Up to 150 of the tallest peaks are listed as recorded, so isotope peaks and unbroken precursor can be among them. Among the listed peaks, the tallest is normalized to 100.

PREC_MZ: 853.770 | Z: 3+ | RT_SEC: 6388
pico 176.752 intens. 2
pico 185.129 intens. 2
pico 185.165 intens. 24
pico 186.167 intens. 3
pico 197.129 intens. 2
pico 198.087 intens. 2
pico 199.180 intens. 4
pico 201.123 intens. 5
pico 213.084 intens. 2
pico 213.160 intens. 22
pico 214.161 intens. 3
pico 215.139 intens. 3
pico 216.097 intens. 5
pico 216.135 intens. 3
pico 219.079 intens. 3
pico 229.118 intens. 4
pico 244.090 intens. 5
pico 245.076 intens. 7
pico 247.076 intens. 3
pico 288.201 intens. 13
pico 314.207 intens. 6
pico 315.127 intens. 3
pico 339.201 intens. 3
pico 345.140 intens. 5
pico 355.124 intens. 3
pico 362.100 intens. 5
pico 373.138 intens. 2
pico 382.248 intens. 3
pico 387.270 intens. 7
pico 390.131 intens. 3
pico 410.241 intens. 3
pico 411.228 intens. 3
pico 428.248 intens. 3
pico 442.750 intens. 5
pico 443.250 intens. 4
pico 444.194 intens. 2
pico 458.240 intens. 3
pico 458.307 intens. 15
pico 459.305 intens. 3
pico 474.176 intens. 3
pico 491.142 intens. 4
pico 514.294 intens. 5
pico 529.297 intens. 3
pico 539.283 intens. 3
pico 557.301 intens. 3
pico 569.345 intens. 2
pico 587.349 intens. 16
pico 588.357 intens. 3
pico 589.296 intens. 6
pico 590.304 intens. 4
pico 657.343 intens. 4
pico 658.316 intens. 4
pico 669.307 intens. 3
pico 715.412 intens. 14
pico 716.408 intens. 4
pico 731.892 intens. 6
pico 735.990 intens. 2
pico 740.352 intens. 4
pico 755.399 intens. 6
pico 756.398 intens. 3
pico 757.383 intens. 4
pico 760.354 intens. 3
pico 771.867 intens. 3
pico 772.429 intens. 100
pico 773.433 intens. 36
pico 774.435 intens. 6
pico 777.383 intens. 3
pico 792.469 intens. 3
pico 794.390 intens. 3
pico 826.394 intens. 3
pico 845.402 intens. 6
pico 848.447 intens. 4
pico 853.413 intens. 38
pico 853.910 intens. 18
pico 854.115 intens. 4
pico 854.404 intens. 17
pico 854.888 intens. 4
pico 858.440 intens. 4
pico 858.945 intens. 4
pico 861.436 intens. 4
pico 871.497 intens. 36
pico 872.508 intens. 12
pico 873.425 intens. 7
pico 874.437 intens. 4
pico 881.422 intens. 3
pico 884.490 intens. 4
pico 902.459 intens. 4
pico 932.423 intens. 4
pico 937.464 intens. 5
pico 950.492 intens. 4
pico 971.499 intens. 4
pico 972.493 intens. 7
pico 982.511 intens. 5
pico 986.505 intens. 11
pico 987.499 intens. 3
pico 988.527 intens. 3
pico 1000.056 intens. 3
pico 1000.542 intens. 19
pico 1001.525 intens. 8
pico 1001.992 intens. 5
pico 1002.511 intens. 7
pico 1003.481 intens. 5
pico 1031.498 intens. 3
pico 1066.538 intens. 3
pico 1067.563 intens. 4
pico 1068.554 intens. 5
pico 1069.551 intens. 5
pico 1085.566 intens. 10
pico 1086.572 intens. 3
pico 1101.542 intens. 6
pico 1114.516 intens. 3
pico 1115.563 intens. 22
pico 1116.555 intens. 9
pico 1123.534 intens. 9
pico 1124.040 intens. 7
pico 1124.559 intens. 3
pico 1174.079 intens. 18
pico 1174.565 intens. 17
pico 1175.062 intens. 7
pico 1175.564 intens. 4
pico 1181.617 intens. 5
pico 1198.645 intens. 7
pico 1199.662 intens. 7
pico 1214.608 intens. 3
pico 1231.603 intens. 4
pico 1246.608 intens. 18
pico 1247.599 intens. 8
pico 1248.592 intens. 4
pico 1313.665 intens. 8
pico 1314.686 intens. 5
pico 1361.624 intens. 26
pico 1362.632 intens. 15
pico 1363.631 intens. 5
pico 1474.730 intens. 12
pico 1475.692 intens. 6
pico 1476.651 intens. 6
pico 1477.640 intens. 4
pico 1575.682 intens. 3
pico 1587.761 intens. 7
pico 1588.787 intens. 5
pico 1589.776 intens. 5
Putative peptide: VLTNEEASKLIDMDEVGQEAVLR (prob. 99%)
Molecular formula: C108H183N29O40S | Monoisotopic mass: 2558.2898 Da | Share of listed intensity explained: 63% | Backbone bonds with an ion: 19 of 22 | Source protein: ATP-dependent protease ATPase subunit HslU (hslU, A0ABM5LW89) | Neutral mass: 2558.288 Da | Stretches of unproven order: V1-L2, E6-A7, L22-R23
Peak annotations:
m/z 185.17: a2
m/z 186.17: a2 iso1
m/z 197.13: internal-LT-18
m/z 198.09: internal-TN-18
m/z 201.12: internal-ID-28
m/z 213.16: b2
m/z 214.16: b2 iso1
m/z 215.14: internal-LT
m/z 216.10: internal-TN
m/z 216.14: internal-SK
m/z 219.08: internal-DM-28
m/z 229.12: internal-ID
m/z 244.09: internal-NE
m/z 245.08: internal-DE
m/z 247.08: internal-DM
m/z 288.20: y2
m/z 314.21: b3
m/z 315.13: internal-GQE
m/z 345.14: internal-TNE
m/z 362.10: internal-DMD
m/z 387.27: y3
m/z 410.24: b4-18
m/z 411.23: b4-17
m/z 428.25: b4
m/z 458.31: y4
m/z 491.14: internal-DMDE
m/z 529.30: a5
m/z 539.28: b5-18
m/z 557.30: b5
m/z 569.35: y5-18
m/z 587.35: y5
m/z 588.36: y5 iso1
m/z 657.34: b12^2+
m/z 669.31: b6-17
m/z 715.41: y6
m/z 740.35: b7-17
m/z 755.40: y7-17
m/z 756.40: y7-17 iso1
m/z 757.38: b7
m/z 771.87: b14-17^2+
m/z 772.43: y7
m/z 773.43: y7 iso1
m/z 774.44: y7 iso2
m/z 794.39: y14^2+
m/z 826.39: b8-18
m/z 858.44: y15^2+
m/z 858.95: y15^2+ iso1
m/z 871.50: y8
m/z 872.51: y8 iso1
m/z 972.49: b9
m/z 982.51: y9-18
m/z 1000.54: y9
m/z 1001.99: y18^2+
m/z 1066.54: y19^2+
m/z 1067.56: b10-18
m/z 1068.55: b10-17
m/z 1069.55: b10-17 iso1
m/z 1085.57: b10
m/z 1086.57: b10 iso1
m/z 1115.56: y10
m/z 1123.53: y20^2+
m/z 1124.04: y20^2+ iso1
m/z 1174.08: y21^2+
m/z 1181.62: b11-17
m/z 1198.65: b11
m/z 1246.61: y11
m/z 1313.67: b12
m/z 1361.62: y12
m/z 1362.63: y12 iso1
m/z 1363.63: y12 iso2
m/z 1474.73: y13

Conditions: Sample organism: Bacillus atrophaeus ATCC 9372. Experimental condition: strain: ATCC 9372; material: spores; extract: SDS-PAGE single band, trypsin digest. For digestion, trypsin was used. The instrument was Q Exactive HF.